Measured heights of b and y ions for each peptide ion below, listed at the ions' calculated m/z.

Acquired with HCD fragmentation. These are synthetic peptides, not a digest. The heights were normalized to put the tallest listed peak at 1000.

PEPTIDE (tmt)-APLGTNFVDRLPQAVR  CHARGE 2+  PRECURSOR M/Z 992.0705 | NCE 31
[175.119, 615] y_1
[301.207, 461] b_1
[511.344, 77] b_3
[570.336, 154] y_5
[683.420, 231] y_6
[839.521, 1000] y_7
[841.970, 385] y_15^2+
[905.015, 231] b_15^2+
[1144.620, 1000] b_9
[1809.022, 154] b_15

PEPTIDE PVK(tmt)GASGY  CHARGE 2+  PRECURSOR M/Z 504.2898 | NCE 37
[182.081, 480] y_1
[197.128, 200] b_2
[239.103, 210] y_2
[306.208, 330] b_4^2+
[326.135, 80] y_3
[341.726, 80] b_5^2+
[385.242, 140] b_6^2+
[413.753, 60] b_7^2+
[554.386, 310] b_3
[611.408, 160] b_4
[682.445, 230] b_5
[769.477, 70] b_6
[811.451, 1000] y_6
[826.498, 100] b_7
[910.520, 410] y_7

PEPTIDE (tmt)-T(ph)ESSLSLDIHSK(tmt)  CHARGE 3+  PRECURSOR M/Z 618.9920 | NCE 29
[300.687, 890] y_3^2+
[357.229, 760] y_4^2+
[376.276, 260] y_1
[411.184, 90] b_1
[414.742, 140] y_5^2+
[463.308, 1000] y_2
[471.285, 50] y_6^2+
[514.801, 60] y_7^2+
[540.227, 40] b_2
[571.343, 30] y_8^2+
[600.367, 680] y_3
[614.859, 30] y_9^2+
[627.259, 30] b_3
[658.375, 50] y_10^2+
[696.834, 210] b_10^2+
[713.451, 80] y_4
[714.291, 30] b_4
[722.896, 70] y_11^2+
[740.350, 50] b_11^2+
[827.375, 70] b_5
[828.478, 80] y_5
[914.407, 40] b_6
[1142.518, 370] b_8
[1255.602, 160] b_9

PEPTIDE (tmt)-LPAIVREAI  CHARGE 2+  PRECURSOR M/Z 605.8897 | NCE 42
[132.102, 80] y_1
[203.139, 40] y_2
[343.254, 770] b_1
[434.766, 20] y_8^2+
[440.307, 180] b_2
[488.283, 70] y_4
[504.824, 50] b_7^2+
[511.344, 340] b_3
[540.342, 30] b_8^2+
[587.351, 90] y_5
[624.428, 440] b_4
[700.435, 60] y_6
[723.497, 100] b_5
[771.472, 100] y_7
[868.525, 1000] y_8

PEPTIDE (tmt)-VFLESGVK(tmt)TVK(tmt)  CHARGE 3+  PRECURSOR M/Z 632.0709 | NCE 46
[329.239, 1000] b_1
[376.276, 600] y_1
[467.328, 50] y_4^2+
[475.344, 250] y_2
[476.307, 720] b_2
[516.863, 30] y_5^2+
[545.373, 70] y_6^2+
[576.392, 380] y_3
[588.889, 150] y_7^2+
[589.391, 390] b_3
[653.411, 70] y_8^2+
[659.910, 60] b_8^2+
[709.953, 70] y_9^2+
[710.434, 70] b_9^2+
[718.434, 370] b_4
[759.968, 20] b_10^2+
[783.487, 100] y_10^2+
[805.466, 180] b_5
[862.487, 340] b_6
[933.650, 120] y_4
[961.556, 170] b_7
[1032.718, 20] y_5
[1176.772, 50] y_7
[1305.814, 60] y_8

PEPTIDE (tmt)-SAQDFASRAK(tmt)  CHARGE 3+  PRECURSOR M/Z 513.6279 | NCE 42
[302.211, 20] y_3^2+
[317.202, 140] b_1
[345.727, 30] y_4^2+
[376.276, 290] y_1
[381.245, 30] y_5^2+
[388.239, 180] b_2
[447.313, 420] y_2
[454.779, 770] y_6^2+
[512.293, 40] y_7^2+
[516.298, 190] b_3
[546.785, 70] b_8^2+
[576.322, 50] y_8^2+
[611.841, 70] y_9^2+
[631.325, 1000] b_4
[690.446, 10] y_4
[761.483, 10] y_5
[778.393, 140] b_5
[849.430, 50] b_6
[908.552, 30] y_6
[936.462, 30] b_7

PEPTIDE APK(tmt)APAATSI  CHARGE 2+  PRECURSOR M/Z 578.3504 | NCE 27
[132.102, 60] y_1
[169.097, 80] b_2
[219.134, 300] y_2
[320.182, 180] y_3
[347.726, 140] b_5^2+
[383.245, 430] b_6^2+
[418.763, 590] b_7^2+
[469.287, 1000] b_8^2+
[512.803, 620] b_9^2+
[526.355, 510] b_3
[542.832, 170] y_9^2+
[559.309, 410] y_6
[597.392, 690] b_4
[630.346, 120] y_7
[694.445, 60] b_5
[765.482, 150] b_6
[836.519, 330] b_7
[937.567, 70] b_8

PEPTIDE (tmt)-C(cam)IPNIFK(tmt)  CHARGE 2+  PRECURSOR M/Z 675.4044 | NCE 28
[376.276, 200] y_1
[390.201, 730] b_1
[424.266, 20] y_5^2+
[480.808, 10] y_6^2+
[503.285, 540] b_2
[523.344, 210] y_2
[636.428, 70] y_3
[714.381, 90] b_4
[750.471, 60] y_4
[827.465, 100] b_5
[847.524, 1000] y_5
[960.608, 140] y_6
[974.533, 70] b_6

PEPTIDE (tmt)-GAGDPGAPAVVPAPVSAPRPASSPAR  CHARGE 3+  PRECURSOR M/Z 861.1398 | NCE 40
[172.108, 10] y_3^2+
[175.119, 170] y_1
[287.192, 60] b_1
[343.209, 30] y_3
[358.229, 60] b_2
[415.250, 60] b_3
[430.241, 10] y_4
[469.762, 30] y_9^2+
[505.281, 20] y_10^2+
[517.273, 10] y_5
[530.277, 1000] b_4
[548.797, 20] y_11^2+
[627.330, 10] b_5
[646.857, 60] y_13^2+
[682.376, 10] y_14^2+
[684.351, 190] b_6
[685.363, 150] y_7
[730.902, 210] y_15^2+
[755.389, 500] b_7
[780.436, 70] y_16^2+
[829.970, 30] y_17^2+
[852.441, 20] b_8
[865.489, 10] y_18^2+
[914.015, 160] y_19^2+
[923.478, 160] b_9
[938.517, 20] y_9
[949.534, 30] y_20^2+
[978.045, 20] y_21^2+
[1009.554, 10] y_10
[1022.547, 100] b_10
[1026.571, 520] y_22^2+
[1096.586, 10] y_11
[1121.615, 50] b_11
[1204.150, 10] b_25^2+
[1292.707, 30] y_13
[1363.744, 10] y_14
[1460.797, 110] y_15
[1559.865, 10] y_16

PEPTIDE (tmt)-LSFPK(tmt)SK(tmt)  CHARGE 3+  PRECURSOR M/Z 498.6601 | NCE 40
[343.254, 600] b_1
[376.276, 280] y_1
[410.786, 30] y_3^2+
[430.286, 690] b_2
[459.313, 1000] y_4^2+
[463.308, 490] y_2
[516.336, 100] b_5^2+
[532.847, 320] y_5^2+
[559.852, 60] b_6^2+
[576.363, 680] y_6^2+
[577.355, 540] b_3
[674.407, 30] b_4
[820.566, 70] y_3
[917.618, 320] y_4
[1064.687, 30] y_5
[1151.719, 60] y_6

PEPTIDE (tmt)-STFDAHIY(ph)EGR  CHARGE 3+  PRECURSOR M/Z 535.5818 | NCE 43
[175.119, 250] y_1
[232.140, 530] y_2
[317.202, 160] b_1
[361.183, 130] y_3
[418.250, 260] b_2
[427.681, 220] y_6^2+
[444.724, 100] b_6^2+
[463.200, 40] y_7^2+
[501.266, 10] b_7^2+
[565.318, 110] b_3
[604.213, 400] y_4
[622.781, 10] b_8^2+
[680.345, 1000] b_4
[717.297, 440] y_5
[751.382, 320] b_5
[854.356, 40] y_6
[888.441, 10] b_6
[925.393, 20] y_7

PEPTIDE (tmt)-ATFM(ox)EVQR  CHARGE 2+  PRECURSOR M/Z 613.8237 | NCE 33
[175.119, 1000] y_1
[301.207, 400] b_1
[402.255, 600] b_2
[825.392, 200] y_6